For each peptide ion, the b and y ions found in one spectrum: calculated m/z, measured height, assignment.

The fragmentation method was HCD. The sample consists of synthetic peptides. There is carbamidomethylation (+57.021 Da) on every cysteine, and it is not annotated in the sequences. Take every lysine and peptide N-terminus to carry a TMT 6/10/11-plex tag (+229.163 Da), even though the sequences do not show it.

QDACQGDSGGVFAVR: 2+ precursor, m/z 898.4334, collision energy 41
pic 175.12 / 60 y(1),
pic 274.19 / 6 y(2),
pic 345.22 / 8 y(3),
pic 358.23 / 32 b(1),
pic 473.26 / 79 b(2),
pic 492.29 / 10 y(4),
pic 544.29 / 26 b(3),
pic 591.36 / 2 y(5),
pic 704.32 / 27 b(4),
pic 705.40 / 11 y(7),
pic 792.44 / 100 y(8),
pic 832.38 / 16 b(5),
pic 889.40 / 14 b(6),
pic 907.46 / 3 y(9),
pic 964.48 / 13 y(10),
pic 1004.43 / 25 b(7),
pic 1091.46 / 2 b(8),
pic 1092.54 / 8 y(11),
pic 1148.48 / 6 b(9),
pic 1205.51 / 30 b(10),
pic 1252.57 / 7 y(12),
pic 1304.57 / 9 b(11),
pic 1323.61 / 38 y(13),
pic 1438.64 / 9 y(14)

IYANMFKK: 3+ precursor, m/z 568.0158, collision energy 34
pic 343.25 / 60 b(1),
pic 367.27 / 5 y(2)++,
pic 376.28 / 46 y(1),
pic 440.80 / 12 y(3)++,
pic 506.32 / 44 b(2),
pic 563.35 / 23 y(5)++,
pic 577.35 / 19 b(3),
pic 598.86 / 42 y(6)++,
pic 663.89 / 18 b(7)++,
pic 680.40 / 100 y(7)++,
pic 691.40 / 29 b(4),
pic 733.53 / 12 y(2),
pic 822.44 / 21 b(5),
pic 880.60 / 14 y(3),
pic 969.51 / 13 b(6),
pic 1011.64 / 8 y(4),
pic 1125.69 / 9 y(5),
pic 1196.72 / 6 y(6),
pic 1326.76 / 2 b(7),
pic 1359.79 / 5 y(7)

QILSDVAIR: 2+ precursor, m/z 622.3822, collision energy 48
pic 175.12 / 100 y(1),
pic 288.20 / 9 y(2),
pic 358.23 / 92 b(1),
pic 359.24 / 19 y(3),
pic 387.23 / 5 y(7)++,
pic 458.31 / 92 y(4),
pic 471.31 / 56 b(2),
pic 573.34 / 5 y(5),
pic 584.40 / 21 b(3),
pic 660.37 / 6 y(6),
pic 671.43 / 7 b(4),
pic 773.45 / 7 y(7),
pic 786.46 / 74 b(5),
pic 885.52 / 10 b(6),
pic 886.54 / 10 y(8),
pic 956.56 / 4 b(7)

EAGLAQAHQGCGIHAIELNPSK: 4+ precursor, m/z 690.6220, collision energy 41
pic 280.68 / 14 y(3)++,
pic 359.21 / 9 b(1),
pic 376.28 / 44 y(1),
pic 430.25 / 6 b(2),
pic 463.31 / 35 y(2),
pic 487.27 / 17 b(3),
pic 504.28 / 14 b(8)++,
pic 553.95 / 17 b(14)+++,
pic 560.36 / 100 y(3),
pic 568.31 / 23 b(9)++,
pic 577.62 / 6 b(15)+++,
pic 596.82 / 10 b(10)++,
pic 600.36 / 30 b(4),
pic 671.39 / 22 b(5),
pic 674.40 / 25 y(4),
pic 676.83 / 11 b(11)++,
pic 705.34 / 45 b(12)++,
pic 761.89 / 37 b(13)++,
pic 787.49 / 8 y(5),
pic 799.45 / 21 b(6),
pic 830.41 / 4 b(14)++,
pic 865.93 / 2 b(15)++,
pic 870.49 / 21 b(7),
pic 916.53 / 6 y(6),
pic 1007.55 / 4 b(8),
pic 1029.61 / 2 y(7)

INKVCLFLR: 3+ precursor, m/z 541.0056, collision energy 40
pic 175.12 / 100 y(1),
pic 288.20 / 7 y(2),
pic 343.25 / 20 b(1),
pic 407.78 / 35 b(3)++,
pic 435.27 / 7 y(3),
pic 457.32 / 44 b(4)++,
pic 537.33 / 95 b(5)++,
pic 548.36 / 15 y(4),
pic 582.86 / 6 y(7)++,
pic 593.87 / 57 b(6)++,
pic 639.88 / 25 y(8)++,
pic 667.41 / 32 b(7)++,
pic 708.39 / 18 y(5),
pic 723.95 / 18 b(8)++,
pic 807.45 / 13 y(6),
pic 913.62 / 2 b(4),
pic 1073.65 / 2 b(5),
pic 1164.71 / 1 y(7),
pic 1186.74 / 2 b(6),
pic 1278.76 / 2 y(8)

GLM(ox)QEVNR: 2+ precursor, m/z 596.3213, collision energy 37
pic 175.12 / 100 y(1),
pic 287.19 / 29 b(1),
pic 289.16 / 13 y(2),
pic 388.23 / 59 y(3),
pic 400.28 / 49 b(2),
pic 517.27 / 11 y(4),
pic 547.31 / 38 b(3),
pic 645.33 / 25 y(5),
pic 675.37 / 21 b(4),
pic 804.41 / 40 b(5),
pic 903.48 / 14 b(6),
pic 1017.52 / 22 b(7)

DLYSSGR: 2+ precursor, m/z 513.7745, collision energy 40
pic 175.12 / 83 y(1),
pic 232.14 / 12 y(2),
pic 319.17 / 12 y(3),
pic 345.20 / 100 b(1),
pic 406.20 / 17 y(4),
pic 458.28 / 76 b(2),
pic 569.27 / 19 y(5),
pic 621.34 / 41 b(3),
pic 682.35 / 74 y(6),
pic 708.38 / 26 b(4),
pic 795.41 / 11 b(5),
pic 852.43 / 12 b(6)

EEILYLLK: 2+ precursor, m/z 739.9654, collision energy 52
pic 359.21 / 58 b(1),
pic 376.28 / 22 y(1),
pic 488.26 / 100 b(2),
pic 489.36 / 8 y(2),
pic 601.34 / 35 b(3),
pic 602.44 / 3 y(3),
pic 714.42 / 19 b(4),
pic 765.51 / 2 y(4),
pic 877.49 / 4 b(5)